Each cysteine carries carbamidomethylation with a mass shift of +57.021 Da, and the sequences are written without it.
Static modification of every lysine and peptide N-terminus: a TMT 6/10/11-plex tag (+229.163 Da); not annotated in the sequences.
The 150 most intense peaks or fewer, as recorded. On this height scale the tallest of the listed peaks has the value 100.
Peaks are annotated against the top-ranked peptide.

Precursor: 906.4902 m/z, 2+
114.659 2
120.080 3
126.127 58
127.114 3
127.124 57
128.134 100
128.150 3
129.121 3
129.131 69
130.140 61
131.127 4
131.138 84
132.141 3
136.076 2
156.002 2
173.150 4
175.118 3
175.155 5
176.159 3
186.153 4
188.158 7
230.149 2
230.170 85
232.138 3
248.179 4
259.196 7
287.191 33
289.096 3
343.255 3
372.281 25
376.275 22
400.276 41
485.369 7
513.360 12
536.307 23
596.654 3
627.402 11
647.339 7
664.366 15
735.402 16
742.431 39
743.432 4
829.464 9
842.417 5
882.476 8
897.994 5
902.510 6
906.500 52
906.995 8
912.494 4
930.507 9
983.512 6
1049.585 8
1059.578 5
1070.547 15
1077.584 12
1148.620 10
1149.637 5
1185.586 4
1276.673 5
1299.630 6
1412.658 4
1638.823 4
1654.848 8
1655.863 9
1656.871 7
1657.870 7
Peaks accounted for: {"376.275": "y1 +K", "536.307": "y2 +C", "664.366": "y3 +Q", "735.402": "y4 +A", "882.476": "y5 +F", "983.512": "y6 +T", "1070.547": "y7 +S", "1185.586": "y8 +D", "1299.630": "y9 +N", "287.191": "b1 +G", "400.276": "b2 +L", "513.360": "b3 +L", "627.402": "b4 +N", "742.431": "b5 +D", "829.464": "b6 +S", "930.507": "b7 +T", "1077.584": "b8 +F", "1148.620": "b9 +A", "1276.673": "b10 +Q", "647.339": "y3-NH3", "912.494": "b7-H2O", "1059.578": "b8-H2O", "259.196": "a1", "372.281": "a2", "485.369": "a3", "902.510": "a7", "1049.585": "a8", "289.096": "int. QC", "120.080": "immonium F", "230.170": "whole tag", "126.127": "tag reporter", "127.124": "tag reporter", "128.134": "tag reporter", "129.131": "tag reporter", "130.140": "tag reporter", "131.138": "tag reporter", "132.141": "tag reporter 13C", "743.432": "b5 13C"}
Possible peptides:
#1 GLLNDSTFAQCK (99%)
Modified residues: only the fixed ones
Calculated mass: 1810.9653 Da
Mass error: +0.3 ppm
Matched intensity: 84%
Cleavages seen: 11 of 11
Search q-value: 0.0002
Order taken from the database: none

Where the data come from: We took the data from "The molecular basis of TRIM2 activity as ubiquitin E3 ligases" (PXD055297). The study's record names Homo sapiens and Mus musculus. Lysis, reduction/alkylation, SP3 trypsin digestion, TMT isobaric labelling, pooling, offline high pH reversed-phase fractionation; nanoLC C18 with DDA on Orbitrap Fusion Lumos, positive mode. Sample conditions: method: TMT isobaric labelling, high pH reversed-phase fractionation, nanoLC-MS/MS DDA; fraction: fraction 3. Proteolysis: trypsin. Dissociation method: HCD.